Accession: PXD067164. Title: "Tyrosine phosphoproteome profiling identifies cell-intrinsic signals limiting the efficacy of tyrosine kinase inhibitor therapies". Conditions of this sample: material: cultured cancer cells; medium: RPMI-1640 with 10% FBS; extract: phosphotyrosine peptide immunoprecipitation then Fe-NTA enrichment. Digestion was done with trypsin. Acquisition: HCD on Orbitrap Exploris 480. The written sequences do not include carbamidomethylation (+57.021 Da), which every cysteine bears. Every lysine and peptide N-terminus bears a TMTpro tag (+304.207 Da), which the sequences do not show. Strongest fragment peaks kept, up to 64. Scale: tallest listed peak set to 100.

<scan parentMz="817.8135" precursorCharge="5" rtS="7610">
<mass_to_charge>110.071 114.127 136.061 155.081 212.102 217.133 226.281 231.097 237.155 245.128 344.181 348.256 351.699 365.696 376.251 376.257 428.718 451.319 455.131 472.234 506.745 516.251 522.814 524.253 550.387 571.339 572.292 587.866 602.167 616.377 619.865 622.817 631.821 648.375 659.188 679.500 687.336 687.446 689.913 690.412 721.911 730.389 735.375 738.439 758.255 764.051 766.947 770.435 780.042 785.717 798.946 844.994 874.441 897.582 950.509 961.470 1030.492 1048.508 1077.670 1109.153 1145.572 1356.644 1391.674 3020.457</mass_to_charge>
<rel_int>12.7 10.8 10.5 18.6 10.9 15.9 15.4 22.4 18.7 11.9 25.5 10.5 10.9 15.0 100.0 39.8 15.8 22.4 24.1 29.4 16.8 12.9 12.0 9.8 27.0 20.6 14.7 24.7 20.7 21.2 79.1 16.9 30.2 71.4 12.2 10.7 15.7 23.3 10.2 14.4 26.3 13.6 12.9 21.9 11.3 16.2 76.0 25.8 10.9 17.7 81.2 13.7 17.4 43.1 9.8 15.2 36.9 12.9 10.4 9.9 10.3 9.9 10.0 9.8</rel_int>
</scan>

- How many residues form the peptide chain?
  The peptide has 32 residues.

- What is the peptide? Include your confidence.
  APPCSGSSITEIINPNY[Phospho]M[Oxidation]GVGPFGPPM[Oxidation]PLHVK, 0.95

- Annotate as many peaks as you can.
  {"y1+": 451.319, "y2+": 550.387, "y3+": 687.446, "y5+": 897.582, "y6++": 522.814, "y7++": 571.339, "y8++": 619.865, "y9++": 648.375, "y10++": 721.911, "y11++": 770.435, "y12++": 798.946, "y15++": 950.509, "b1+": 376.251, "b4+": 730.389, "b6+": 874.441, "b7+": 961.470, "b8+": 1048.508, "b11+": 1391.674, "y7-CH4SO+": 1077.670, "y8-CH4SO++": 587.866, "y9-CH4SO++": 616.377, "y10-CH4SO++": 689.913, "y11-CH4SO++": 738.439, "y12-CH4SO++": 766.947, "b8-H2O+": 1030.492, "a1+": 348.256, "int. GP": 155.081, "int. NP": 212.102, "int. PF-CO": 217.133, "int. TE": 231.097, "int. PF": 245.128, "int. ITE": 344.181, "int. PNY[Phospho]": 455.131, "int. PNY[Phospho]M[Oxidation]": 602.167, "int. PNY[Phospho]M[Oxidation]G": 659.188, "int. PNY[Phospho]M[Oxidation]GV": 758.255, "Imm-H": 110.071, "y10-CH4SO++ iso1": 690.412}